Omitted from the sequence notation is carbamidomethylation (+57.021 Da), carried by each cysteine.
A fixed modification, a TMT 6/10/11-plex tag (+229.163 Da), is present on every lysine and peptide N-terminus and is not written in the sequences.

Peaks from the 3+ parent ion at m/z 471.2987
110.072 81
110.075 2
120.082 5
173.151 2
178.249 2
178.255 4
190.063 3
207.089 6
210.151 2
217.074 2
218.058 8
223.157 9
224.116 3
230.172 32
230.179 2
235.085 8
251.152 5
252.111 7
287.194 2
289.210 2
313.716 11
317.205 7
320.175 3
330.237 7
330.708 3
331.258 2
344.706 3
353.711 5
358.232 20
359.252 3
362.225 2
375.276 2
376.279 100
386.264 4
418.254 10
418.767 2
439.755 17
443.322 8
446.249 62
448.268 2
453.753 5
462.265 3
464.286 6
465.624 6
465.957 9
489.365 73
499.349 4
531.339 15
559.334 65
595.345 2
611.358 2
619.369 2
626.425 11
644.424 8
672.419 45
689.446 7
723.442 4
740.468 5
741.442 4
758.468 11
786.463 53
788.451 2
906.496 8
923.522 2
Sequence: SELLNHIK
Probability correct: 99%
Calculated monoisotopic mass: 1410.8600 Da | Share of listed intensity explained: 81% | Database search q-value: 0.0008 | Protein match: Pyruvate phosphate dikinase PEP/pyruvate-binding (Dhaf_1622, B8FPE4) | Residues: 140-147 | Stretches of unproven order: none
Identified fragments: y1 = 376.279, immonium H = 110.072, y2 = 489.365, b3 = 559.334, b2 = 446.249, b5 = 786.463, b4 = 672.419, intact tag = 230.172, a3 = 531.339, y3 = 626.425, a5 = 758.468, y3^2 = 313.716, a2 = 418.254, HI-CO internal = 223.157, precursor-NH3^3 M+1 = 465.957, b6-NH3 = 906.496, a4 = 644.424, b1 = 317.205, NH internal = 252.111, precursor-NH3^3 = 465.624, b6-NH3^2 = 453.753, HI internal = 251.152, y4 = 740.468, y4-NH3 = 723.442, b6^2 = 462.265, y1-NH3 = 359.252, NH-CO internal = 224.116, y4-NH3^2 = 362.225, y5-NH3^2 = 418.767, a1 = 289.210, b6 = 923.522

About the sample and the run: Taxonomy: Desulfitobacterium hafniense DCB-2. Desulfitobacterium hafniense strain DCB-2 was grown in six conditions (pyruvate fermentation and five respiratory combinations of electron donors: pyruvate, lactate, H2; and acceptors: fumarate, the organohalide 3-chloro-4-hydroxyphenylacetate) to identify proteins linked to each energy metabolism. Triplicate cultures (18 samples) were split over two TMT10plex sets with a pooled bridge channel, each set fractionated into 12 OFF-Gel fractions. Experimental condition: strain: DCB-2; material: cells; extract: OFF-Gel peptide fraction; fraction: 09. Enzyme: trypsin. Spectra were acquired by HCD fragmentation; the instrument was Orbitrap Fusion Lumos.